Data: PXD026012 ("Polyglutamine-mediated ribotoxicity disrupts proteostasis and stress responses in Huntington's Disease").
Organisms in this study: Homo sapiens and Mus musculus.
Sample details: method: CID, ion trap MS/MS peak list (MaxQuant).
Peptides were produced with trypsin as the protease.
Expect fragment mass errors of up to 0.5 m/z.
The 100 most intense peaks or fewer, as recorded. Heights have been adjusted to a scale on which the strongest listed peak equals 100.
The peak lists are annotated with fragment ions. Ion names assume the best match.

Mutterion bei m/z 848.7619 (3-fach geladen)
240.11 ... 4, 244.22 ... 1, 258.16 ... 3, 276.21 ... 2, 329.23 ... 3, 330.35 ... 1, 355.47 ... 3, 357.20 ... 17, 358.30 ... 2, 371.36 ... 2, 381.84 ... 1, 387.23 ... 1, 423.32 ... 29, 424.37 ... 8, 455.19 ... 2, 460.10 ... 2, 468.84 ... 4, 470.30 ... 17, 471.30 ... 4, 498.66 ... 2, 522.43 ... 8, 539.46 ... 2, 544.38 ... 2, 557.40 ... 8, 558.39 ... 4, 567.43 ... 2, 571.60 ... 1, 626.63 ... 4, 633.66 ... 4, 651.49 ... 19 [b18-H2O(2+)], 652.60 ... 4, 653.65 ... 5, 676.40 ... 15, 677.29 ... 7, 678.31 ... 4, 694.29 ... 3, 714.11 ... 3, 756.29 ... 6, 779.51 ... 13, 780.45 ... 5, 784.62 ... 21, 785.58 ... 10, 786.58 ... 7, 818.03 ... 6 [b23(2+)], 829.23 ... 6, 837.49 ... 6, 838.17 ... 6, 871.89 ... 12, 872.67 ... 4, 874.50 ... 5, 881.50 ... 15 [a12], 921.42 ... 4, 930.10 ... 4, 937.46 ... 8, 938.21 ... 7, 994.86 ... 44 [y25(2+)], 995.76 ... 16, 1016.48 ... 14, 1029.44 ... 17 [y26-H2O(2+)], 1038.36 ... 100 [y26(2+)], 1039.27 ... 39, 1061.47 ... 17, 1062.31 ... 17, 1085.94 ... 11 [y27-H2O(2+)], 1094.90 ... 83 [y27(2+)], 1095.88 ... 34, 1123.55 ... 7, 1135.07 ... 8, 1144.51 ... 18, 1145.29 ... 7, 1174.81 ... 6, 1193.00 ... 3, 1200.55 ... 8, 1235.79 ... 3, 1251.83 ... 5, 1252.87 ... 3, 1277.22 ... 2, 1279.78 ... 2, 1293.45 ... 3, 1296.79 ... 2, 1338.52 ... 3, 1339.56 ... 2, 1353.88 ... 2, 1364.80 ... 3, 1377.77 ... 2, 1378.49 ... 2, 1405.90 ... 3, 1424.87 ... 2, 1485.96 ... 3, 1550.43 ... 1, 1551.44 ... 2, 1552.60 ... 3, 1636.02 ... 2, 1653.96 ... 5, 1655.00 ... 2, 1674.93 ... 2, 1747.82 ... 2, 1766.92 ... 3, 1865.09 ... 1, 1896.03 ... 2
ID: AAAAALSGAGAPPAGGGAGGGGSPPGGWAVAR, tentative, 45%
Measured neutral mass: 2543.264 Da